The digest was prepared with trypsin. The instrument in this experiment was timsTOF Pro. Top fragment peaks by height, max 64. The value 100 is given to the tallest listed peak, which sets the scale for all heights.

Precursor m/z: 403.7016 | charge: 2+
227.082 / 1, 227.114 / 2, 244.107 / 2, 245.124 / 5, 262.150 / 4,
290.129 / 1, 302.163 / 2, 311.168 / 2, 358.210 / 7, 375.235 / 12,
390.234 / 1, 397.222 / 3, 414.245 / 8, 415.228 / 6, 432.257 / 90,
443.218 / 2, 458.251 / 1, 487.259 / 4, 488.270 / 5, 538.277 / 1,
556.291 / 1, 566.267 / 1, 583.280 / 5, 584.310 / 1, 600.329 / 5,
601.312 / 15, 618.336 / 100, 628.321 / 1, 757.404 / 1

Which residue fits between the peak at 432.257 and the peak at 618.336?
The spacing comes out at 186.079. That corresponds to tryptophan (W), residue mass 186.079.

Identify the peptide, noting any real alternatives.
GMWGLSR 99%

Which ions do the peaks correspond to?
244.11 int WG; 245.12 y2-NH3; 262.15 y2; 358.21 y3-NH3; 375.24 y3; 414.25 y4-H2O; 415.23 y4-NH3; 432.26 y4; 600.33 y5-H2O; 601.31 y5-NH3; 618.34 y5

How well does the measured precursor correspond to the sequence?
From the calculated m/z, 403.7025, an error of -2.3 ppm follows.

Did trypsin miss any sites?
Count: 0.

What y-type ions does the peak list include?
y2, y3, y4 and y5.

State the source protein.
Large ribosomal subunit protein uL6 (rplF, B8H4E9), residues 63 to 69.